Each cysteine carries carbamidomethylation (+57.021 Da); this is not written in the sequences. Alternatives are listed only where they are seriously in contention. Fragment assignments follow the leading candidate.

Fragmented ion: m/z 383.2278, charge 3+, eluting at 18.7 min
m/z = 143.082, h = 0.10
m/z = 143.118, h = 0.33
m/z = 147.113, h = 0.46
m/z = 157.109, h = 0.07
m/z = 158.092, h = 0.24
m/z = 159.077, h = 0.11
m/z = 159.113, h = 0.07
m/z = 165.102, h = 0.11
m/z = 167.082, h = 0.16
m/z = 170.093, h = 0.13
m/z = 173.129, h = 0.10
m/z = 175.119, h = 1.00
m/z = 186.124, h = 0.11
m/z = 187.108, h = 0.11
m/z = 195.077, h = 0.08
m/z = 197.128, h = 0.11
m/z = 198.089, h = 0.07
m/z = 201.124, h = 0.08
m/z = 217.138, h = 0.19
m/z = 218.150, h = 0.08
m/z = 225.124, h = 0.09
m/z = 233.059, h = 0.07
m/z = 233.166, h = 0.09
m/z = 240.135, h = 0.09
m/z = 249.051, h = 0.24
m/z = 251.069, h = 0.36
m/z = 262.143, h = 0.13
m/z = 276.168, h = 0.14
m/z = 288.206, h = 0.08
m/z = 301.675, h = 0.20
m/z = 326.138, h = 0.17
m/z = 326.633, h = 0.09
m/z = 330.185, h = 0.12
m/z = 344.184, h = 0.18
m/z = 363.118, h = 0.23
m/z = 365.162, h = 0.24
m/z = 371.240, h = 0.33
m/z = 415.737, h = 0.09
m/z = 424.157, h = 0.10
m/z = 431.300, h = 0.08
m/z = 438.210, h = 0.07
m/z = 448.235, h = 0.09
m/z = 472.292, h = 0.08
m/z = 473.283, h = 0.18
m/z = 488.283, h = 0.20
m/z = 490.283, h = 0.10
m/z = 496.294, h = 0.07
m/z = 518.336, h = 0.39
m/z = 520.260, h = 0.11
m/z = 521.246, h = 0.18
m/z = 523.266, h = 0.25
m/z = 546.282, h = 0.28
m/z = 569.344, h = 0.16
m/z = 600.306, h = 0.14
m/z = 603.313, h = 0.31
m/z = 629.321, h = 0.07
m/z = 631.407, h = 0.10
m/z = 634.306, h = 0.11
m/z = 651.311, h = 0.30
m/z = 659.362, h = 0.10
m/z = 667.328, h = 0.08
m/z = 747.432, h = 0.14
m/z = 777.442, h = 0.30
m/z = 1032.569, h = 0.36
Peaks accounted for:
  175.119 y1
  371.240 y3
  186.124 y3^2+
  472.292 y4
  496.294 y8^2+
  157.109 b2^2+
  777.442 b6
  158.092 y1-17
  546.282 b4-17
  659.362 b5-17
  330.185 b5-17^2+
Likeliest peptide: RRSYLTPVR
Confidence: near certain, 98%
Formula: C50H86N18O13
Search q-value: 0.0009
Residues whose order the peaks leave open: S3-L5, P7-V8

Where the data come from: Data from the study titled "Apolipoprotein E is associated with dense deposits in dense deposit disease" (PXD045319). Species of origin: Homo sapiens. The digesting enzyme was trypsin.